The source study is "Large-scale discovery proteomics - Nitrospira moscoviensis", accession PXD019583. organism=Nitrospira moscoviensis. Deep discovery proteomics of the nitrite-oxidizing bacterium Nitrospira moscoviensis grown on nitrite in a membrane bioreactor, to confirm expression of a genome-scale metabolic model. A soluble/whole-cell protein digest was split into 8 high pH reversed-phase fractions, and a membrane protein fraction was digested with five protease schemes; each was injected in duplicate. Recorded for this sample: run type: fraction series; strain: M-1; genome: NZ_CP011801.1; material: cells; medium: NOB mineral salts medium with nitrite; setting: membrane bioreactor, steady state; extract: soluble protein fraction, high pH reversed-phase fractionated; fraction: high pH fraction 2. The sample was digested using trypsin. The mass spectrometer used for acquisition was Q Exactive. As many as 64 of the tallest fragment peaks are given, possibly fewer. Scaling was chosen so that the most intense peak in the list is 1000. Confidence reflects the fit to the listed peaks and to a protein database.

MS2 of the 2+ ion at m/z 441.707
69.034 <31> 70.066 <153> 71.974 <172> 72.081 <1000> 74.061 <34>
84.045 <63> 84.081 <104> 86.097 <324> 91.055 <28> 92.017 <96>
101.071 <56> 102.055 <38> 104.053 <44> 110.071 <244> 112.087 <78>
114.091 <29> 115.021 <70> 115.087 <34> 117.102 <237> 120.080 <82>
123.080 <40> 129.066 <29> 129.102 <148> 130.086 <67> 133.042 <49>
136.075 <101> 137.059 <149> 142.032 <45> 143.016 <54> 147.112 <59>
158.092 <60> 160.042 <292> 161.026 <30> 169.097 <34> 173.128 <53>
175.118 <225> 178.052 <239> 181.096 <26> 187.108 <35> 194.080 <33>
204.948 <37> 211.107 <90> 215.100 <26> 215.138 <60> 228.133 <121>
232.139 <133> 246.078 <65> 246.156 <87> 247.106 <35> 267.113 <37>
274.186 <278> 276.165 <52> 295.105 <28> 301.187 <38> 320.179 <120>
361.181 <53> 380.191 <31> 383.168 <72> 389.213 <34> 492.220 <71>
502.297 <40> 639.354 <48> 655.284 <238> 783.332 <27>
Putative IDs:
1. VQYMEGR | firm, 99%
Elemental formula: C37H59N11O12S
Explained intensity: 38%
Backbone bonds with an ion: 6 of 6
Order not fixed by the main ion series: none
Ion assignments: {"imm. V": 72.08, "imm. E-H2O": 84.05, "imm. Q": 101.07, "imm. E": 102.06, "imm. M": 104.05, "imm. R-NH3": 112.09, "imm. Y": 136.08, "y(1)-NH3": 158.09, "y(1)": 175.12, "b(2)-NH3": 211.11, "b(2)": 228.13, "y(2)": 232.14, "y(3)": 361.18, "y(6)-H2O^2": 383.17, "y(4)": 492.22, "y(5)": 655.28, "y(6)": 783.33}